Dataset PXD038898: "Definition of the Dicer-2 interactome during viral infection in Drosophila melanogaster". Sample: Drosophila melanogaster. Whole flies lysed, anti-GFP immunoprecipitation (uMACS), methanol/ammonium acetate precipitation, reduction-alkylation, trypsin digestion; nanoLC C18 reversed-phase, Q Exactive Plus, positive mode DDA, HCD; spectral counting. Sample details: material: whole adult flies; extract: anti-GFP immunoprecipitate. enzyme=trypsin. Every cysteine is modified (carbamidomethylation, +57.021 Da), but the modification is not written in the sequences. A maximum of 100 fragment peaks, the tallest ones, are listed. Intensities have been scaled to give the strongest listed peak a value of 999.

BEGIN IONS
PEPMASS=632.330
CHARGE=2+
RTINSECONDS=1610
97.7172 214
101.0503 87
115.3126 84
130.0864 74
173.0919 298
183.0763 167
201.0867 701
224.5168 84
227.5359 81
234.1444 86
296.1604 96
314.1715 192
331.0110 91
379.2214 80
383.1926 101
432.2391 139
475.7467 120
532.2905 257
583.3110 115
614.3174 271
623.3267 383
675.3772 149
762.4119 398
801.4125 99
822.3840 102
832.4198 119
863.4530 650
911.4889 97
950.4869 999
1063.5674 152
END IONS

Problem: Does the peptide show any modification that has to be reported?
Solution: Nope.

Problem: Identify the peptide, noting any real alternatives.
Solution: EALSTSSRPTSK
How sure: almost certain, 99%

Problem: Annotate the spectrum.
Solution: {"130.0864": "y1-NH3", "173.0919": "a2", "183.0763": "b2-H2O", "201.0867": "b2", "234.1444": "y2", "296.1604": "b3-H2O", "314.1715": "b3", "383.1926": "b4-H2O", "432.2391": "y4", "475.7467": "y9 2+", "532.2905": "y10 2+", "623.3267": "prec-H2O 2+", "675.3772": "y6", "762.4119": "y7", "832.4198": "b8", "863.4530": "y8", "950.4869": "y9", "1063.5674": "y10"}